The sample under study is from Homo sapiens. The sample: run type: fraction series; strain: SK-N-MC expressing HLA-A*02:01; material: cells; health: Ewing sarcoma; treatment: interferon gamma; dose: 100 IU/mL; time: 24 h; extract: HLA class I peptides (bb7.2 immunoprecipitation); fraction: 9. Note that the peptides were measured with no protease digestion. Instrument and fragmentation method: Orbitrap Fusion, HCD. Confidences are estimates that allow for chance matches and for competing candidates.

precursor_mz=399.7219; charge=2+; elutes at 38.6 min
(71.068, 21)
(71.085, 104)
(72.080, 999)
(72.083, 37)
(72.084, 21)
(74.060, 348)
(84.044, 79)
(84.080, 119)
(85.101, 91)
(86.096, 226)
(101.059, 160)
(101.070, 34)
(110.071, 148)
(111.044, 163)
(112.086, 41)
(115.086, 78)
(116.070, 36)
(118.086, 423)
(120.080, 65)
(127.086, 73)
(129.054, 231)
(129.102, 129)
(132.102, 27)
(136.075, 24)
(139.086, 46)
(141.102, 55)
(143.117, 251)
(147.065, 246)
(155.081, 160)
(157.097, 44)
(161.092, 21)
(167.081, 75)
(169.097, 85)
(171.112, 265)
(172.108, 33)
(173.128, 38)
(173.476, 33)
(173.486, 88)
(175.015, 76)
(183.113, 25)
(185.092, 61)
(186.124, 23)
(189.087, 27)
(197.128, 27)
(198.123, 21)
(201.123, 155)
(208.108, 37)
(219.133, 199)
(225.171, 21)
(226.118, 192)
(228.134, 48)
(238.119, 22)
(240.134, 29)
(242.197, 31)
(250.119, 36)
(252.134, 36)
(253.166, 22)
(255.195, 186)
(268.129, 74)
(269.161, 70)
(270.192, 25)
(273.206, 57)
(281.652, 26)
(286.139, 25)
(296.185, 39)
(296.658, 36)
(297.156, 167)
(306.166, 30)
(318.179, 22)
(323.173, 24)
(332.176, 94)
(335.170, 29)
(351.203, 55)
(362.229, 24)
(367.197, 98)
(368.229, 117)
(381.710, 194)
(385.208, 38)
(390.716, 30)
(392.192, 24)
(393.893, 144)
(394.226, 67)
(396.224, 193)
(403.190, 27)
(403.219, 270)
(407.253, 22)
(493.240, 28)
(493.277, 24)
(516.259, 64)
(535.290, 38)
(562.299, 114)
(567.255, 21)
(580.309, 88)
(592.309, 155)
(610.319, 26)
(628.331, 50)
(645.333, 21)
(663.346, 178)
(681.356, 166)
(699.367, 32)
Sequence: VAGPAPSTV [99%]
Calculated monoisotopic mass: 797.4283 Da
Error: +1.2 ppm
Share of listed intensity explained: 48%
Cleavages seen: 7 of 8
Source protein: Serine/threonine-protein kinase WNK1 (WNK1, Q9H4A3)
Position in protein: 148-156
Protein's organism: Homo sapiens
Residues the ladder does not order: P4-A5
Interpreted peaks: 118.09 y(1), 219.13 y(2), 306.17 y(3), 403.22 y(4), 628.33 y(7), 699.37 y(8), 171.11 b(2), 228.13 b(3), 396.22 b(5), 493.28 b(6), 580.31 b(7), 681.36 b(8), 201.12 y(2)-H2O, 385.21 y(4)-H2O, 610.32 y(7)-H2O, 562.30 b(7)-H2O, 663.35 b(8)-H2O, 143.12 a(2), 368.23 a(5), 390.72 p-H2O^2+, 226.12 internal-AGP, 268.13 internal-PST-H2O, 286.14 internal-PST, 297.16 internal-AGPA, 323.17 internal-GPAP, 72.08 immonium V, 74.06 immonium T